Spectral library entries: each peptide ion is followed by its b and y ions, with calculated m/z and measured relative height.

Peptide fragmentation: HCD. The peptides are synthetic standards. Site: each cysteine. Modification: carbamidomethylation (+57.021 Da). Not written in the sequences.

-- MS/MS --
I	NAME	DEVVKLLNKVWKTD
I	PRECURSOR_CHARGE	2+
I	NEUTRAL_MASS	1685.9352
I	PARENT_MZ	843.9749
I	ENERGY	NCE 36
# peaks
235.092 : 50 [y2],
245.077 : 999 [b2],
344.145 : 689 [b3],
363.187 : 220 [y3],
443.214 : 130 [b4],
549.267 : 100 [y4],
569.845 : 20 [b10++],
571.309 : 20 [b5],
622.872 : 30 [y10++],
648.335 : 30 [y5],
672.406 : 10 [y11++],
684.393 : 140 [b6],
726.932 : 20 [b12++],
776.430 : 30 [y6],
797.477 : 60 [b7],
890.473 : 40 [y7],
911.520 : 20 [b8],
1003.557 : 50 [y8],
1039.615 : 20 [b9],
1116.641 : 40 [y9],
1138.683 : 40 [b10],
1244.736 : 40 [y10]

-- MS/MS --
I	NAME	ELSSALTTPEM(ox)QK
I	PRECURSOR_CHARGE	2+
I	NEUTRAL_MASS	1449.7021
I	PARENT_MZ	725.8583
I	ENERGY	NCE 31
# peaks
147.113 : 103 [y1],
243.134 : 172 [b2],
275.171 : 34 [y2],
330.166 : 34 [b3],
422.207 : 155 [y3],
488.235 : 172 [b5],
648.302 : 999 [y5],
661.337 : 86 [y12++],
749.350 : 465 [y6],
850.398 : 758 [y7],
900.467 : 34 [b9],
963.482 : 482 [y8],
1034.519 : 172 [y9],
1121.551 : 172 [y10],
1208.583 : 241 [y11]

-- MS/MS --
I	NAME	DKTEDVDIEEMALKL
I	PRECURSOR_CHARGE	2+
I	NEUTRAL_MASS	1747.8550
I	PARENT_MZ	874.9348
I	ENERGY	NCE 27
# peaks
132.102 : 91 [y1],
244.129 : 636 [b2],
260.197 : 999 [y2],
345.177 : 272 [b3],
373.281 : 272 [y3],
444.318 : 182 [y4],
474.219 : 182 [b4],
575.359 : 182 [y5],
589.246 : 272 [b5],
688.315 : 272 [b6],
704.401 : 272 [y6],
803.342 : 182 [b7],
817.421 : 182 [y14++],
833.444 : 272 [y7],
916.426 : 182 [b8],
946.528 : 182 [y8],
1045.468 : 91 [b9],
1061.555 : 363 [y9],
1160.623 : 182 [y10],
1174.511 : 182 [b10],
1275.650 : 182 [y11],
1376.589 : 182 [b12],
1404.693 : 182 [y12],
1489.673 : 91 [b13]

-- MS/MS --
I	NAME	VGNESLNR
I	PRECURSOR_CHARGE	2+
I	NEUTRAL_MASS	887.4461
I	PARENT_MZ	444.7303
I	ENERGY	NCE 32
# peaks
157.097 : 170 [b2],
175.119 : 100 [y1],
271.140 : 70 [b3],
289.162 : 110 [y2],
402.246 : 140 [y3],
489.278 : 509 [y4],
618.321 : 270 [y5],
732.363 : 350 [y6],
789.385 : 999 [y7]

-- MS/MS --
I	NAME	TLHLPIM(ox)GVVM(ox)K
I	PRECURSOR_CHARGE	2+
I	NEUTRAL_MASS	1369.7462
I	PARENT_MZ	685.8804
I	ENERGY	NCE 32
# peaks
147.113 : 100 [y1],
215.139 : 40 [b2],
294.148 : 110 [y2],
352.198 : 999 [b3],
393.217 : 80 [y3],
440.241 : 20 [b8++],
453.743 : 20 [y8++],
465.282 : 250 [b4],
489.776 : 10 [b9++],
510.285 : 20 [y9++],
549.307 : 60 [y5],
578.815 : 110 [y10++],
675.419 : 20 [b6],
696.342 : 50 [y6],
809.426 : 10 [y7],
822.454 : 20 [b7],
879.476 : 30 [b8],
906.479 : 450 [y8],
978.544 : 50 [b9],
1019.563 : 100 [y9],
1077.613 : 20 [b10],
1156.622 : 20 [y10]

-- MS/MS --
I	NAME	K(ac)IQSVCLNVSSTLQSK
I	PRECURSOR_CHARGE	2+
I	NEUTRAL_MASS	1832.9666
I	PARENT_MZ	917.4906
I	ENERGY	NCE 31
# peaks
147.113 : 30 [y1],
234.145 : 190 [y2],
284.197 : 759 [b2],
362.203 : 150 [y3],
412.255 : 460 [b3],
475.287 : 170 [y4],
499.287 : 130 [b4],
576.335 : 170 [y5],
598.356 : 40 [b5],
663.367 : 270 [y6],
750.399 : 699 [y7],
758.387 : 80 [b6],
849.468 : 210 [y8],
963.511 : 470 [y9],
1076.595 : 300 [y10],
1084.582 : 30 [b9],
1236.625 : 999 [y11],
1335.694 : 290 [y12],
1422.726 : 460 [y13],
1550.784 : 240 [y14]

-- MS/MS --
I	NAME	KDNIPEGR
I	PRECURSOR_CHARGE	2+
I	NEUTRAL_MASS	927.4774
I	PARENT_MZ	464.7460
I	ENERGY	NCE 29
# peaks
175.119 : 20 [y1],
244.129 : 80 [b2],
571.320 : 120 [y5],
685.363 : 250 [y6],
800.390 : 999 [y7]

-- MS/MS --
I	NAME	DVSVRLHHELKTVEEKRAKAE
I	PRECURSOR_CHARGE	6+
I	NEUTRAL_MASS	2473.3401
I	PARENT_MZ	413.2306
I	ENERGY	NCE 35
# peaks
148.060 : 999 [y1],
215.103 : 90 [b2],
219.098 : 170 [y2],
347.193 : 30 [y3],
351.716 : 579 [y6++],
353.865 : 40 [y9+++],
387.547 : 60 [y10+++],
404.227 : 60 [b7++],
416.238 : 340 [y7++],
418.230 : 120 [y4],
467.940 : 50 [y12+++],
480.759 : 450 [y8++],
505.619 : 40 [b13+++],
510.954 : 30 [y13+++],
530.293 : 390 [y9++],
556.641 : 150 [y14+++],
557.304 : 120 [b5],
574.331 : 80 [y5],
580.817 : 260 [y10++],
602.327 : 40 [y15+++],
644.865 : 70 [y11++],
701.407 : 50 [y12++],
702.426 : 100 [y6],
831.468 : 80 [y7],
960.511 : 60 [y8]

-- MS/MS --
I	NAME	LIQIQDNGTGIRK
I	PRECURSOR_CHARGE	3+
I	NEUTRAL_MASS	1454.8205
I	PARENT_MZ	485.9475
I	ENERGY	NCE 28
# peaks
147.113 : 24 [y1],
227.175 : 259 [b2],
303.214 : 35 [y2],
316.198 : 24 [y6++],
355.234 : 141 [b3],
373.219 : 71 [y7++],
430.733 : 71 [y8++],
468.318 : 12 [b4],
473.319 : 82 [y4],
494.762 : 212 [y9++],
551.304 : 505 [y10++],
574.367 : 35 [y5],
615.333 : 999 [y11++],
631.389 : 82 [y6],
671.875 : 235 [y12++],
745.432 : 129 [y7],
860.458 : 176 [y8],
988.517 : 176 [y9],
1101.601 : 24 [y10]

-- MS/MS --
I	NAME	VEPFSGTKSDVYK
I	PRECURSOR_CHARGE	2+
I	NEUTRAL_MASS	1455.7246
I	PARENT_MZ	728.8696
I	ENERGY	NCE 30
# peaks
147.113 : 102 [y1],
229.118 : 102 [b2],
310.176 : 38 [y2],
326.171 : 13 [b3],
409.245 : 38 [y3],
492.753 : 38 [y9++],
566.288 : 77 [y10++],
611.304 : 38 [y5],
614.814 : 999 [y11++],
679.335 : 38 [y12++],
739.398 : 13 [y6],
840.446 : 26 [y7],
897.468 : 64 [y8],
933.468 : 13 [b9],
984.500 : 179 [y9],
1048.495 : 13 [b10],
1131.568 : 77 [y10],
1228.621 : 179 [y11]

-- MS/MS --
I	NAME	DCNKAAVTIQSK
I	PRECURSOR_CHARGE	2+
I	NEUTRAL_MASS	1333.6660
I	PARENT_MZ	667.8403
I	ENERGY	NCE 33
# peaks
147.113 : 200 [y1],
234.145 : 669 [y2],
276.065 : 579 [b2],
362.203 : 400 [y3],
390.108 : 140 [b3],
430.700 : 20 [b8++],
473.290 : 70 [y9++],
475.287 : 250 [y4],
518.203 : 120 [b4],
530.311 : 100 [y10++],
576.335 : 539 [y5],
589.240 : 360 [b5],
610.327 : 370 [y11++],
660.277 : 230 [b6],
675.404 : 300 [y6],
746.441 : 599 [y7],
759.345 : 230 [b7],
817.478 : 999 [y8],
860.393 : 200 [b8],
945.573 : 280 [y9],
973.477 : 170 [b9],
1059.616 : 170 [y10],
1101.536 : 70 [b10],
1188.568 : 30 [b11]

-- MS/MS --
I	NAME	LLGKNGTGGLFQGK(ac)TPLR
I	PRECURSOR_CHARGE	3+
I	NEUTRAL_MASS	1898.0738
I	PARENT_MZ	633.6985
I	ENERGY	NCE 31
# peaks
175.119 : 90 [y1],
227.175 : 80 [b2],
284.197 : 10 [b3],
385.256 : 290 [y3],
399.727 : 20 [b9++],
421.248 : 40 [y7++],
486.303 : 230 [y4],
494.782 : 60 [y8++],
583.356 : 10 [b6],
622.343 : 10 [b13++],
656.409 : 140 [y5],
684.404 : 20 [b7],
713.430 : 999 [y6],
798.447 : 250 [b9],
836.960 : 170 [y16++],
841.489 : 539 [y7],
893.502 : 110 [y17++],
911.531 : 290 [b10],
988.557 : 250 [y8],
1058.599 : 50 [b11],
1215.684 : 40 [y11]

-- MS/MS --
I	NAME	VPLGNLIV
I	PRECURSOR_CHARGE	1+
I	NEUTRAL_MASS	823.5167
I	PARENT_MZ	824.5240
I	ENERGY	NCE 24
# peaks
197.128 : 20 [b2],
367.234 : 200 [b4],
481.277 : 110 [b5],
594.361 : 839 [b6],
707.445 : 999 [b7],
725.456 : 30 [y7]